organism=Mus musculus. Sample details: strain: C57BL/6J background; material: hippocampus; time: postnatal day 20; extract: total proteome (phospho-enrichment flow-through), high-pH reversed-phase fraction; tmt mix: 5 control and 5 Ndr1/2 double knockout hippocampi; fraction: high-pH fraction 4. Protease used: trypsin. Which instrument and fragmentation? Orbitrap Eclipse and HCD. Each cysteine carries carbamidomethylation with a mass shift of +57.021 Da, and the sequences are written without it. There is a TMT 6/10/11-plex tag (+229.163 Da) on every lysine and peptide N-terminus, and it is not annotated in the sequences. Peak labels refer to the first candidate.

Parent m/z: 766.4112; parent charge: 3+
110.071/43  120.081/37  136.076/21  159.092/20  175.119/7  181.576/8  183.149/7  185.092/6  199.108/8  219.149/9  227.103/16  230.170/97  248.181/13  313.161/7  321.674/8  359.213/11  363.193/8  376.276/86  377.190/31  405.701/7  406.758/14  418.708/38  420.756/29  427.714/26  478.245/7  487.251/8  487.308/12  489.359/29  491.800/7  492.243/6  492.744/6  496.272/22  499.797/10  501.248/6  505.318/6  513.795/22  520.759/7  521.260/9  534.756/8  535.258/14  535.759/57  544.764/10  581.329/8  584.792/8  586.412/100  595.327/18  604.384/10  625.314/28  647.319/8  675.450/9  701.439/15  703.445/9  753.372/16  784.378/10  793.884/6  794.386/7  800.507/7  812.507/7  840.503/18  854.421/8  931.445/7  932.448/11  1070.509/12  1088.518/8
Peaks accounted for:
mz,ion
376.276,y1 +K
489.359,y2 +I
586.412,y3 +P
701.439,y4 +D
800.507,y5 +V
359.213,b1 +E
496.272,b2 +H
625.314,b3 +E
313.161,b3²⁺
753.372,b4 +Q
377.190,b4²⁺
854.421,b5 +T
427.714,b5²⁺
501.248,b6²⁺ +F
1088.518,b7 +S
544.764,b7²⁺
418.708,b5-H2O²⁺
492.243,b6-H2O²⁺
1070.509,b7-H2O
535.759,b7-H2O²⁺
110.071,Imm-H
120.081,Imm-F
136.076,Imm-Y
230.170,whole tag
492.744,b6-H2O²⁺ 13C
Best candidate: EHEQTFSYFVVDPIK (prob. 99%)
Molecular formula: C102[13C]8H163N21[15N]2O30
Intensity explained: 64%
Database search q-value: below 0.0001
Another precursor seems to contribute: DTSNHFHVFVGDLSPEITTEDIK, 4+, precursor 765.65. Ions: y3 604.384, b4 647.319, b5 784.378, b6 931.445